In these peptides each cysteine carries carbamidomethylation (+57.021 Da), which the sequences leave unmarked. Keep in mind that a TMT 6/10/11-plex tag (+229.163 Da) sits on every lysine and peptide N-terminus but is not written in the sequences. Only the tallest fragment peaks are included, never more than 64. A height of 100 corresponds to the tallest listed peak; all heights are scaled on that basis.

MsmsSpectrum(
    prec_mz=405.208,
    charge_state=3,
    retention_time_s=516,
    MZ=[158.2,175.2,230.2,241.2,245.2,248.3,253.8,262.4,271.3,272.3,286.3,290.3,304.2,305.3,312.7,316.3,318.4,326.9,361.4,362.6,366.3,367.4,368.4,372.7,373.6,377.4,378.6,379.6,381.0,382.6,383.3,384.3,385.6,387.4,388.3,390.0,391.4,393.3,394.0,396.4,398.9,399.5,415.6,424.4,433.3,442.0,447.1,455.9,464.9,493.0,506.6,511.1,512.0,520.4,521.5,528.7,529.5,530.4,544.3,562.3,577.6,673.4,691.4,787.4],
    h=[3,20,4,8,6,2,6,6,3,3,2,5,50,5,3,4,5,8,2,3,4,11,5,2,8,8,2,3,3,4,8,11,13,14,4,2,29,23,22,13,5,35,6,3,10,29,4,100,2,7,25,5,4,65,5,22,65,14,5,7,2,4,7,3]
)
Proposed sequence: HREEEER
Match probability: 99%
Modifications: only the fixed ones
Formula: C46[13C]4H81N16[15N]O18
Matched intensity: 44%
Bond coverage: 6 of 6
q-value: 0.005
Protein: Mannosyl-oligosaccharide 1,2-alpha-mannosidase IB (MAN1A2, O60476)
Position in protein: 100-106
Protein's organism: Homo sapiens
Order not shown by the fragments: none
Identified fragments: 175.2 [y1]; 304.2 [y2]; 433.3 [y3]; 562.3 [y4]; 691.4 [y5]; 424.4 [y6^2]; 367.4 [b1]; 391.4 [b4^2]; 455.9 [b5^2]; 520.4 [b6^2]; 158.2 [y1-17]; 399.5 [prec-18^3]

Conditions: Sample from Homo sapiens. Protein digestion was performed with trypsin. Acquisition details: instrument Orbitrap Fusion Lumos, fragmentation CID. MS2 resolution: low (0.5 m/z tolerance).